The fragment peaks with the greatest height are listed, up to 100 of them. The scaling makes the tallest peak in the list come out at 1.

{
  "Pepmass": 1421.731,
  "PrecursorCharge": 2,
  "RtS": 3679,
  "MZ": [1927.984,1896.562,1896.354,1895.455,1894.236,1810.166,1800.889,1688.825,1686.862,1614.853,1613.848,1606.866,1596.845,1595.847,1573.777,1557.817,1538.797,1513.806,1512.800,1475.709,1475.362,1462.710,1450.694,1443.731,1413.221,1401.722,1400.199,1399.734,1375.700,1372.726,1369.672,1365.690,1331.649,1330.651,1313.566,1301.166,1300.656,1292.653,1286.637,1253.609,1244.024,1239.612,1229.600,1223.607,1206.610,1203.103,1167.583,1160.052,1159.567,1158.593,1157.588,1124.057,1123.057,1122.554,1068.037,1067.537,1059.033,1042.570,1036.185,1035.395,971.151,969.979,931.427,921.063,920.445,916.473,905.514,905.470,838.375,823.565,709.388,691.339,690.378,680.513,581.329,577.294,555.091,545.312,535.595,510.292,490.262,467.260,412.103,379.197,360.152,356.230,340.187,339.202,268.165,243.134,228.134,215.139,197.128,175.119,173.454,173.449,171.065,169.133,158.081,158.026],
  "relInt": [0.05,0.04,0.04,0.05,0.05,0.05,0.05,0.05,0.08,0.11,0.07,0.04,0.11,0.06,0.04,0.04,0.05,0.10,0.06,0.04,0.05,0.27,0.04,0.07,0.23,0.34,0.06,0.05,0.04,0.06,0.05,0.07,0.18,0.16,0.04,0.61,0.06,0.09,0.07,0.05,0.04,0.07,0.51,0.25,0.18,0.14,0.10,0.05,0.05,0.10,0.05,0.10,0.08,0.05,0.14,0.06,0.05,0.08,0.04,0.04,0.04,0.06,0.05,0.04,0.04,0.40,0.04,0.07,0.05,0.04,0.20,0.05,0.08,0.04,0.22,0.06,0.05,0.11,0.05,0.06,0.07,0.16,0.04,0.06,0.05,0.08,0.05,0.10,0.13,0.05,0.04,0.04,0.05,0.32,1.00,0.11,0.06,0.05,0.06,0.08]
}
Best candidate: IEPVAAQPVHDELLTPSEPELSISDR
P(correct): 99%
Mods: none
Theoretical neutral mass: 2841.4396 Da
Protein's organism: Sulfurospirillum multivorans
Measured neutral mass: 2841.447 Da
Peak assignments: 1229.600 y11 | 916.473 y8 | 175.119 y1 | 1413.221 parent-NH3++ | 581.329 b6 | 709.388 b7 | 1331.649 y12 isotope | 467.260 internal-PVAAQ | 1330.651 y12 | 1068.037 b20-H2O++ | 268.165 internal-PVA | 1614.853 b15 isotope | 1596.845 b15-H2O isotope | 339.202 internal-PVAA | 1513.806 b14 isotope | 1123.057 y20-NH3++ | 1042.570 b10 | 690.378 y6 | 490.262 y4 | 1613.848 b15 | 1286.637 b12 | 1443.731 y13 | 1067.537 y19++ | 1595.847 b15-H2O | 510.292 b5 | 1512.800 b14 | 1300.656 y24++ | 577.294 y5 | 1157.588 b11 | 1059.033 y19-NH3++ | 691.339 internal-PVHDEL | 1538.797 y14-H2O | 1122.554 y20-H2O++ | 340.187 b3 | 1800.889 y16 | 360.152 y3-NH3 | 243.134 b2 | 905.514 b9 | 215.139 a2

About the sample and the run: Species listed for the study: Sulfurospirillum multivorans and Sulfurospirillum cavolei NBRC 109482. enzyme=trypsin. Fragmentation by HCD; spectra measured on Orbitrap Fusion.